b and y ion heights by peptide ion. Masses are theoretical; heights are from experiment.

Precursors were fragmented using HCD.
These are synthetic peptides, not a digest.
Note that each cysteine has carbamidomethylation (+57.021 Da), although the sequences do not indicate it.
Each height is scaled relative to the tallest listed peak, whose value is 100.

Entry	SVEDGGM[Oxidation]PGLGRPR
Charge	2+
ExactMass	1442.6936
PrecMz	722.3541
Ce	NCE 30
	175.12 (int. 5) y1+
	187.11 (int. 11) b2+
	272.17 (int. 14) y2+
	316.15 (int. 3) b3+
	376.73 (int. 12) y7++
	450.25 (int. 2) y8++
	485.29 (int. 3) y4+
	507.27 (int. 100) y10++
	545.22 (int. 3) b6+
	564.78 (int. 14) y11++
	629.30 (int. 7) y12++
	752.45 (int. 18) y7+
	1172.54 (int. 3) b12+

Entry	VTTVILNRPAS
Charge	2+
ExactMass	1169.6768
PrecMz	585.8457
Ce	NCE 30
	201.12 (int. 31) b2+
	274.14 (int. 35) y3+
	302.17 (int. 12) b3+
	385.73 (int. 6) y7++
	401.24 (int. 14) b4+
	430.24 (int. 9) y4+
	435.26 (int. 1) y8++
	485.79 (int. 2) y9++
	514.32 (int. 5) b5+
	544.28 (int. 45) y5+
	657.37 (int. 78) y6+
	770.45 (int. 100) y7+
	869.52 (int. 28) y8+
	897.55 (int. 7) b8+
	970.57 (int. 37) y9+
	1071.62 (int. 6) y10+

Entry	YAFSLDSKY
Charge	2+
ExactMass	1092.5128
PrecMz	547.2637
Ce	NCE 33
	182.08 (int. 16) y1+
	235.11 (int. 100) b2+
	310.18 (int. 26) y2+
	382.18 (int. 6) b3+
	397.21 (int. 37) y3+
	430.21 (int. 4) y7++
	456.73 (int. 1) b8++
	469.21 (int. 3) b4+
	512.24 (int. 28) y4+
	625.32 (int. 26) y5+
	712.35 (int. 50) y6+
	859.42 (int. 72) y7+
	912.45 (int. 4) b8+
	930.46 (int. 29) y8+

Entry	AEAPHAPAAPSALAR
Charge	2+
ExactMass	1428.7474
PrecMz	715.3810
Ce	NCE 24
	175.12 (int. 3) y1+
	201.09 (int. 2) b2+
	272.12 (int. 3) b3+
	369.18 (int. 2) b4+
	506.24 (int. 13) b5+
	531.30 (int. 11) y11++
	577.27 (int. 65) b6+
	579.82 (int. 73) y12++
	614.36 (int. 7) y6+
	615.34 (int. 38) y13++
	679.86 (int. 2) y14++
	685.40 (int. 2) y7+
	756.44 (int. 2) y8+
	816.40 (int. 5) b9+
	853.49 (int. 100) y9+
	924.53 (int. 21) y10+
	1061.59 (int. 6) y11+
	1158.64 (int. 2) y12+
	1184.61 (int. 1) b13+
	1255.64 (int. 1) b14+

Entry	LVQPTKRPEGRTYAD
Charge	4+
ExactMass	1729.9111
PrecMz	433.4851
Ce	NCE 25
	134.04 (int. 16) y1+
	205.08 (int. 2) y2+
	213.16 (int. 7) b2+
	341.22 (int. 2) b3+
	464.24 (int. 16) y12+++
	506.93 (int. 8) y13+++
	509.62 (int. 11) b13+++
	532.76 (int. 1) y9++
	533.30 (int. 29) b14+++
	539.95 (int. 63) y14+++
	596.81 (int. 4) y10++
	647.33 (int. 3) y11++
	695.86 (int. 100) y12++

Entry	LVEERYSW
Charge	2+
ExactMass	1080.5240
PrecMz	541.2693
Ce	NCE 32
	205.10 (int. 10) y1+
	213.16 (int. 13) b2+
	292.13 (int. 3) y2+
	611.29 (int. 5) y4+
	627.35 (int. 3) b5+
	740.34 (int. 20) y5+
	790.41 (int. 2) b6+
	869.38 (int. 100) y6+
	877.44 (int. 5) b7+
	968.45 (int. 23) y7+

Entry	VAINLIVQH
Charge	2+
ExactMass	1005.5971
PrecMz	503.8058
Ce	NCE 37
	156.08 (int. 100) y1+
	171.11 (int. 60) b2+
	284.14 (int. 37) y2+
	284.20 (int. 8) b3+
	383.20 (int. 66) y3+
	398.24 (int. 10) b4+
	496.29 (int. 31) y4+
	511.32 (int. 5) b5+
	609.37 (int. 16) y5+
	624.41 (int. 1) b6+
	723.41 (int. 20) y6+
	836.50 (int. 5) y7+
	907.54 (int. 3) y8+

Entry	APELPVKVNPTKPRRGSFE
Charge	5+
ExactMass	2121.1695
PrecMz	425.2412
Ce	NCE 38
	148.06 (int. 80) y1+
	169.10 (int. 17) b2+
	295.13 (int. 3) y2+
	298.14 (int. 9) b3+
	392.22 (int. 4) y10+++
	424.72 (int. 31) y7++
	474.78 (int. 6) b9++
	488.77 (int. 29) y8++
	505.95 (int. 9) y13+++
	523.31 (int. 16) b10++
	539.29 (int. 29) y9++
	571.32 (int. 21) y15+++
	587.82 (int. 87) y10++
	607.34 (int. 10) b6+
	644.84 (int. 79) y11++
	694.38 (int. 100) y12++
	758.42 (int. 82) y13++
	807.96 (int. 39) y14++
	848.44 (int. 8) y7+
	856.48 (int. 21) y15++
	914.53 (int. 7) b17++

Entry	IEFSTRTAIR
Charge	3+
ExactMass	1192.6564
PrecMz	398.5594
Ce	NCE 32
	175.12 (int. 29) y1+
	243.13 (int. 9) b2+
	288.20 (int. 2) y2+
	308.70 (int. 1) y5++
	402.74 (int. 14) y7++
	460.29 (int. 10) y4+
	476.27 (int. 100) y8++
	510.28 (int. 1) b9++
	540.79 (int. 90) y9++
	906.47 (int. 4) b8+

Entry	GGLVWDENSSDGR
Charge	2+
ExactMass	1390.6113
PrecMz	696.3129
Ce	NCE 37
	115.05 (int. 1) b2+
	175.12 (int. 8) y1+
	228.13 (int. 100) b3+
	232.14 (int. 76) y2+
	327.20 (int. 8) b4+
	347.17 (int. 5) y3+
	434.20 (int. 7) y4+
	513.28 (int. 5) b5+
	521.23 (int. 13) y5+
	635.27 (int. 25) y6+
	764.32 (int. 44) y7+
	879.34 (int. 54) y8+
	1065.42 (int. 71) y9+
	1164.49 (int. 7) y10+